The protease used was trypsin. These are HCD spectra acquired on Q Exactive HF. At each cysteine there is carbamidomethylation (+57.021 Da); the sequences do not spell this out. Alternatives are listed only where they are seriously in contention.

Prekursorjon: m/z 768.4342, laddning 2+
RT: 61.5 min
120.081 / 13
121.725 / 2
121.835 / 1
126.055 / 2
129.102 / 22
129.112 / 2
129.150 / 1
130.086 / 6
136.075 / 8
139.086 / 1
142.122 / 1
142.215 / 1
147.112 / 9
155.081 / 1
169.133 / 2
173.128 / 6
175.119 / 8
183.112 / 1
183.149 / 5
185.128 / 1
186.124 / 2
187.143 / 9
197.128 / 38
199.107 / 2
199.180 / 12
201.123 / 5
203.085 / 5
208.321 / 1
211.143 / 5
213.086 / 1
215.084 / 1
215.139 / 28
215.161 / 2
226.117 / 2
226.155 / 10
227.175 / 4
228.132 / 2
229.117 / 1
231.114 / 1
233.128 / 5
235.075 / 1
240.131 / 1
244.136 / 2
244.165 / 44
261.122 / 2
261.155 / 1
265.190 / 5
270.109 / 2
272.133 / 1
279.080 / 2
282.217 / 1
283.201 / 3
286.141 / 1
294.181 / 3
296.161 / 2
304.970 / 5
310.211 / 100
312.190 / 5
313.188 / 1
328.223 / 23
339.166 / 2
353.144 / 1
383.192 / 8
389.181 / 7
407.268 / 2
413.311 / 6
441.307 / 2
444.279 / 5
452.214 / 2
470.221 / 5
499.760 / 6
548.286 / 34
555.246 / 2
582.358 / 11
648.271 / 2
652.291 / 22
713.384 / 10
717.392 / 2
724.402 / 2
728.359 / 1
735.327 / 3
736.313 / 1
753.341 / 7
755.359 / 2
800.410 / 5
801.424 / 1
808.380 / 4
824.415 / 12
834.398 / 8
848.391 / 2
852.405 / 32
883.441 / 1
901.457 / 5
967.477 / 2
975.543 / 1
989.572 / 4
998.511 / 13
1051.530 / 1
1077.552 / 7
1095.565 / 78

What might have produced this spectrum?
1) LTLLPPTSPGDTVPK	99%

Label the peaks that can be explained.
129.102 is y(1)-H2O | 130.086 is y(1)-NH3 | 147.112 is y(1) | 155.081 is int. PG | 173.128 is int. TV-CO | 183.112 is int. TV-H2O | 183.149 is int. LP-CO | 187.143 is a(2) | 197.128 is b(2)-H2O | 199.107 is int. PT | 199.180 is int. LL-CO | 201.123 is int. TV | 211.143 is int. LP | 215.139 is b(2) | 226.155 is y(2)-H2O | 227.175 is int. LL | 244.165 is y(2) | 270.109 is int. PGD | 286.141 is int. PTS | 296.161 is int. PPT | 310.211 is b(3)-H2O | 328.223 is b(3) | 383.192 is int. PPTS | 413.311 is a(4) | 441.307 is b(4) | 444.279 is y(4) | 470.221 is int. PGDTV | 499.760 is y(10)^2 | 548.286 is y(11)^2 | 713.384 is y(7) | 800.410 is y(8) | 883.441 is y(9)-H2O | 901.457 is y(9) | 998.511 is y(10) | 1077.552 is y(11)-H2O | 1095.565 is y(11)

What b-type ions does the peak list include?
b2, b3 and b4.